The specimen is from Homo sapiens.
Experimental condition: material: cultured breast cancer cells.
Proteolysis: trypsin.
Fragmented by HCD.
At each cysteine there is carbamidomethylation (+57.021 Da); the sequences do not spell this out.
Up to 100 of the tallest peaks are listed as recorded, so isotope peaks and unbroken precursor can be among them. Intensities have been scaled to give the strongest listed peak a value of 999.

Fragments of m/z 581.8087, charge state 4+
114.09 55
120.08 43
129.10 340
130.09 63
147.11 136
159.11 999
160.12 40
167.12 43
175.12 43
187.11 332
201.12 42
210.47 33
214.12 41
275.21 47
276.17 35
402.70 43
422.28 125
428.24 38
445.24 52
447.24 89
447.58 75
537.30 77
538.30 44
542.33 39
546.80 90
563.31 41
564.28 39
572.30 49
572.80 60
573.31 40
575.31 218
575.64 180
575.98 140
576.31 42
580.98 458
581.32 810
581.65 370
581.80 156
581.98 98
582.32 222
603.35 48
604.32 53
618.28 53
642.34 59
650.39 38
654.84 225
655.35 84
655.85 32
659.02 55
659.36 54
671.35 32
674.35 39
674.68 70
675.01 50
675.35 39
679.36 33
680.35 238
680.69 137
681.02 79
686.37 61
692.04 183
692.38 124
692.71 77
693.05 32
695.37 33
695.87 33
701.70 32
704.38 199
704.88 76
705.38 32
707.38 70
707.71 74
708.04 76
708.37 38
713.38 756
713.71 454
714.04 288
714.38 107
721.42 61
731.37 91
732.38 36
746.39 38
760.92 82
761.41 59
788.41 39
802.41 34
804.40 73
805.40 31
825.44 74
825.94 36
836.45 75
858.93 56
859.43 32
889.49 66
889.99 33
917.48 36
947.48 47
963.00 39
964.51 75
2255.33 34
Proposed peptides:
- SVVNM[Oxidation]KEIVTDKQDALDFKK (prob. 99%)
Elemental formula: C101H170N26O34S; Calculated mass: 2323.2093 Da; Precursor mass error: -1.6 ppm; Protein: Cyclin-dependent kinase 12 (CDK12, Q9NYV4); Residues: 785-804; Order not shown by the fragments: none
Ion assignments: y1 (147.11); y2 (275.21); y3 (422.28); y4 (537.30); y5 (650.39); y6 (721.42); y7 (836.45); y8 (964.51); y9++ (546.80); y10++ (604.32); y11++ (654.84); y12++ (704.38); y13++ (760.92); y14++ (825.44); y15++ (889.49); y16++ (963.00); y16+++ (642.34); y17+++ (680.35); y18+++ (713.38); y19+++ (746.39); b2 (187.11); b7 (804.40); b7++ (402.70); b8 (917.48); b14++ (802.41); y1-H2O (129.10); y1-NH3 (130.09); y8-NH3 (947.48); y12-H2O++ (695.37); a2 (159.11); int. VT (201.12); int. VN (214.12); int. FK (276.17); imm F (120.08); a2 M+1 (160.12); y4 M+1 (538.30); y11++ M+1 (655.35); y11++ M+2 (655.85); y17+++ M+1 (680.69); y17+++ M+2 (681.02); y12-H2O++ M+1 (695.87); y12++ M+1 (704.88); y12++ M+2 (705.38); y18+++ M+1 (713.71); y18+++ M+2 (714.04); y18+++ M+3 (714.38); y13++ M+1 (761.41); b7 M+1 (805.40); y14++ M+1 (825.94); y15++ M+1 (889.99)